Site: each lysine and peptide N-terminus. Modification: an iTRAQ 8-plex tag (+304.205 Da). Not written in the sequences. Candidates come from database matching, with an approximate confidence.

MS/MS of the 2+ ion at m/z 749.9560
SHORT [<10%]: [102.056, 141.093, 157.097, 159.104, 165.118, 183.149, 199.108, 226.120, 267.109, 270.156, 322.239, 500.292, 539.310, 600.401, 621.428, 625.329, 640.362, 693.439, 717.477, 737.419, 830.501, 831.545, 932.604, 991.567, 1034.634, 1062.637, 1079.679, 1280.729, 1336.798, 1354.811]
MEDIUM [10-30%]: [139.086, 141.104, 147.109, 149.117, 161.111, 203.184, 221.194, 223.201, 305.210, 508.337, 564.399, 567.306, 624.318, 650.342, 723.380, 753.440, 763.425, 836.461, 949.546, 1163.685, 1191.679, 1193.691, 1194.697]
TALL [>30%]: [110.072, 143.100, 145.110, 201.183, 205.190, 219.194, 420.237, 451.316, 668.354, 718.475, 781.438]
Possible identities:
1. DFTIPIGK | 0.99
Elemental formula: C56[13C]14H115N15[15N]2O18
Calculated monoisotopic mass: 1497.9016 Da
Error: -2.8 ppm
Matched intensity: 38%
Backbone bonds with an ion: 7 of 7
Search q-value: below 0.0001
Observed mass: 1497.897 Da
Order taken from the database: none
Annotated peaks:
| m/z | ion |
|---|---|
| 451.316 | y(1) |
| 508.337 | y(2) |
| 621.428 | y(3) |
| 718.475 | y(4) |
| 932.604 | y(6) |
| 1079.679 | y(7) |
| 420.237 | b(1) |
| 567.306 | b(2) |
| 668.354 | b(3) |
| 781.438 | b(4) |
| 991.567 | b(6) |
| 1062.637 | y(7)-NH3 |
| 650.342 | b(3)-H2O |
| 763.425 | b(4)-H2O |
| 539.310 | a(2) |
| 640.362 | a(3) |
| 753.440 | a(4) |
| 305.210 | tag ion |

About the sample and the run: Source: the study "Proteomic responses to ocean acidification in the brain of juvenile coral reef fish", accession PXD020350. In terms of species, the sample is from Acanthochromis polyacanthus. The sample: material: whole brain; time: juvenile, 5 weeks old; extract: protein, tryptic peptides, SCX fractionated; mixed channels: control and elevated CO2 (short-term, long-term, inter-generational) for sensitive and tolerant parental phenotypes. Digested with trypsin. The peptides were measured on Q Exactive HF.